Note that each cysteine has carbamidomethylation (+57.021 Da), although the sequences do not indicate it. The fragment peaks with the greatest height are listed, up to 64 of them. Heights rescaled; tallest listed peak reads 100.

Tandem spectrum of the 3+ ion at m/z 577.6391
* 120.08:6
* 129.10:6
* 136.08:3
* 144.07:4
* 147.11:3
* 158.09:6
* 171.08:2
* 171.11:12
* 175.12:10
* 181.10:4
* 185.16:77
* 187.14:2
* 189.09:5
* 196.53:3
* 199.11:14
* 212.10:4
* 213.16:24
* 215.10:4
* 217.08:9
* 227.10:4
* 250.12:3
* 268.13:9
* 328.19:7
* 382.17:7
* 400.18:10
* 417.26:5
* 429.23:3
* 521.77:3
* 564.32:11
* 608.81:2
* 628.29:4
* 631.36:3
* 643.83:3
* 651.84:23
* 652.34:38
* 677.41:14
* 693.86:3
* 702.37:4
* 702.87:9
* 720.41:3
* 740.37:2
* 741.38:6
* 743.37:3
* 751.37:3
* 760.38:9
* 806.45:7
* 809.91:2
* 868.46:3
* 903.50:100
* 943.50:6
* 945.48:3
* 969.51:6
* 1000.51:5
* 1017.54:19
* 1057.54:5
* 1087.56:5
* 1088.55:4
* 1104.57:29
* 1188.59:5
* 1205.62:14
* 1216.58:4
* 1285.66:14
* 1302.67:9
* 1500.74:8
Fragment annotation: 175.12 -> y1; 417.26 -> y3; 564.32 -> y4; 677.41 -> y5; 806.45 -> y6; 903.50 -> y7; 1017.54 -> y8; 1104.57 -> y9; 1205.62 -> y10; 1302.67 -> y11; 651.84 -> y11 2+; 702.37 -> y12 2+; 213.16 -> b2; 328.19 -> b3; 429.23 -> b4; 158.09 -> y1-NH3; 1000.51 -> y8-NH3; 1188.59 -> y10-NH3; 1285.66 -> y11-NH3; 1500.74 -> y13-H2O; 185.16 -> a2; 171.08 -> int(TS-H2O); 171.11 -> int(TP-CO); 181.10 -> int(TP-H2O); 189.09 -> int(TS); 199.11 -> int(TP); 212.10 -> int(NP); 215.10 -> int(VD); 217.08 -> int(DT); 227.10 -> int(PE); 400.18 -> int(PTSN)
Best candidate: IVDTPTSNPELFNKR (99%)
Molecular formula: C76H123N21O25
Mass error: -2.6 ppm
Explained intensity: 73%
Backbone bonds with an ion: 12 of 14

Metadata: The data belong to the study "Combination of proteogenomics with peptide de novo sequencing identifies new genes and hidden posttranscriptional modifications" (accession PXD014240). The sample comes from Sordaria macrospora. Conditions of this sample: strain: R19027 (wild type); genotype: wild type; genome: PRJNA391581; material: mycelium; time: 7 days; medium: BMM liquid medium; method: trypsin digestion, pH 8. Proteins were subjected to digestion with trypsin.